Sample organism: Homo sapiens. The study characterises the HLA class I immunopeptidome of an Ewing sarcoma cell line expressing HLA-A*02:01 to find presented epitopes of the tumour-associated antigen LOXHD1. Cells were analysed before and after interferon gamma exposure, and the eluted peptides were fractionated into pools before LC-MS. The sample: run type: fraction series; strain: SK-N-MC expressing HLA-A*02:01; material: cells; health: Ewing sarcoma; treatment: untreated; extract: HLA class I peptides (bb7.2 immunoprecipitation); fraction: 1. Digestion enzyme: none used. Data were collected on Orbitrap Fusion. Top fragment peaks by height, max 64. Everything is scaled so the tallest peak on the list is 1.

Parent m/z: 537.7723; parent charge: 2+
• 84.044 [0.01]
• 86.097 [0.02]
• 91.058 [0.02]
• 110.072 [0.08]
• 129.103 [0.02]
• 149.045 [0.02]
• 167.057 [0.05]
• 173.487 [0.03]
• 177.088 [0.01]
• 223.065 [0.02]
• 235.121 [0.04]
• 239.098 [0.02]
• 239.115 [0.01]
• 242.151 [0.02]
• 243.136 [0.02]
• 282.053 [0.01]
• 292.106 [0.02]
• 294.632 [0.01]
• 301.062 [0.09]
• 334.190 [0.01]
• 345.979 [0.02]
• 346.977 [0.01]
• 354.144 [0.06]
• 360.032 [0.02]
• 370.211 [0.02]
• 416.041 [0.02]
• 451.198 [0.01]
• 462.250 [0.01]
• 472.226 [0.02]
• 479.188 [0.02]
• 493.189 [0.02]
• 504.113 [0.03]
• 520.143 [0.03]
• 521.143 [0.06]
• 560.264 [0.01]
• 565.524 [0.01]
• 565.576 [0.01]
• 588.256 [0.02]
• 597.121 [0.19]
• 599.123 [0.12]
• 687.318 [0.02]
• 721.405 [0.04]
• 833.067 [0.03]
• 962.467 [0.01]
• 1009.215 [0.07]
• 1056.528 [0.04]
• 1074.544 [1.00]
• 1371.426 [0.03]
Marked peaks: prec at 1074.544, imm(H) at 110.072, b3 at 354.144, y6 at 721.405, b8 2+ at 472.226, b5 at 588.256, y2-NH3 at 243.136, y2-H2O at 242.151, imm(L/I) at 86.097, b6 at 687.318, y3-H2O at 370.211, b2 at 239.115, b4 at 451.198, a5 at 560.264, b5 2+ at 294.632, imm(Q-NH3) at 84.044
Shortlist: {"HTDPHVQQI": "90%"}
Mods: none
Elemental formula: C46H71N15O15
Monoisotopic mass: 1073.5254 Da
Precursor error: +4.3 ppm
Source protein: Protein zyg-11 homolog B (ZYG11B, Q9C0D3)
Measured neutral mass: 1073.530 Da
Order not fixed by the main ion series: H1-T2